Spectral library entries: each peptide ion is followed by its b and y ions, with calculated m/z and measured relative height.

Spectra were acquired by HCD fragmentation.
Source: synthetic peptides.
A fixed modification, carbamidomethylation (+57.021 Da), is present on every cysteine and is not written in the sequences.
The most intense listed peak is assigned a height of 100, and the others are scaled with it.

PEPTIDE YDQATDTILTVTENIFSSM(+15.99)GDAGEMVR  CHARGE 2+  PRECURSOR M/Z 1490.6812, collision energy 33
175.119	33% y1;
279.098	14% b2;
405.228	31% y3;
407.156	44% b3;
478.193	21% b4;
591.292	33% y5;
662.329	100% y6;
795.316	18% b7

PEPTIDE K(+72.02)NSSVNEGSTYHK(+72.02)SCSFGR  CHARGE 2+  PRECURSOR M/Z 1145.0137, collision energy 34
175.119	39% y1;
315.166	100% b2;
402.198	87% b3;
1458.643	54% y12

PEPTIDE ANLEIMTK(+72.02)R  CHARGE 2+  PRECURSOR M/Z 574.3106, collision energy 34
175.119	17% y1;
186.087	73% b2;
299.171	21% b3;
304.165	1% y4²⁺;
360.707	1% y5²⁺;
375.235	7% y2;
425.229	1% y6²⁺;
428.214	9% b4;
476.283	25% y3;
541.298	1% b5;
607.323	71% y4;
672.339	4% b6;
720.407	100% y5;
849.450	77% y6;
962.534	35% y7;
973.502	1% b8;
1076.577	1% y8

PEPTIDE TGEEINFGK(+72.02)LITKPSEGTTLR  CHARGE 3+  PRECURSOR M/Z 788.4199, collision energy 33
159.076	26% b2;
175.119	15% y1;
288.119	24% b3;
288.203	5% y2;
417.162	28% b4;
430.727	3% y8²⁺;
494.775	4% y9²⁺;
530.246	4% b5;
545.299	3% y10²⁺;
547.320	10% y5;
601.841	3% y11²⁺;
658.383	8% y12²⁺;
676.362	2% y6;
758.441	4% y13²⁺;
763.394	7% y7;
786.951	32% y14²⁺;
791.357	2% b7;
860.447	100% y8;
917.507	46% y16²⁺;
974.049	21% y17²⁺;
988.542	24% y9;
1038.570	12% y18²⁺;
1048.495	4% b9;
1089.590	56% y10;
1103.092	3% y19²⁺;
1131.602	5% y20²⁺;
1202.674	27% y11;
1315.758	20% y12;
1515.874	2% y13;
1572.896	7% y14;
1719.964	2% y15

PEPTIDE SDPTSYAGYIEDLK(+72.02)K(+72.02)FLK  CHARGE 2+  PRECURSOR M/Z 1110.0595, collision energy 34
147.113	24% y1;
203.066	7% b2;
260.197	15% y2;
300.119	11% b3;
401.167	10% b4;
407.265	29% y3;
488.199	13% b5;
607.381	92% y4;
651.262	22% b6;
722.299	32% b7;
779.321	17% b8;
807.497	52% y5;
920.582	58% y6;
1035.609	35% y7;
1164.651	64% y8;
1277.735	68% y9;
1440.798	24% y10;
1497.820	100% y11;
1568.857	70% y12;
1731.920	17% y13;
1818.952	9% y14

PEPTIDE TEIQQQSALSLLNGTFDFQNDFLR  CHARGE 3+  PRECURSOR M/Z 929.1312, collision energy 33
175.119	71% y1;
231.098	80% b2;
288.203	26% y2;
344.182	20% b3;
435.271	42% y3;
472.240	11% b4;
550.298	13% y4;
600.299	11% b5;
664.341	48% y5;
728.357	19% b6;
792.400	29% y6;
815.389	20% b7;
886.427	21% b8;
939.468	96% y7;
999.511	19% b9;
1054.495	100% y8;
1086.543	10% b10;
1201.564	93% y9;
1302.611	32% y10;
1359.633	70% y11;
1473.676	83% y12;
1586.760	25% y13

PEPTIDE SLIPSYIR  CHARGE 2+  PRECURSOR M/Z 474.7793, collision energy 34
175.119	13% y1;
201.123	32% b2;
288.203	2% y2;
314.207	2% b3;
318.179	13% y5²⁺;
451.266	3% y3;
538.298	14% y4;
635.351	100% y5;
748.435	11% y6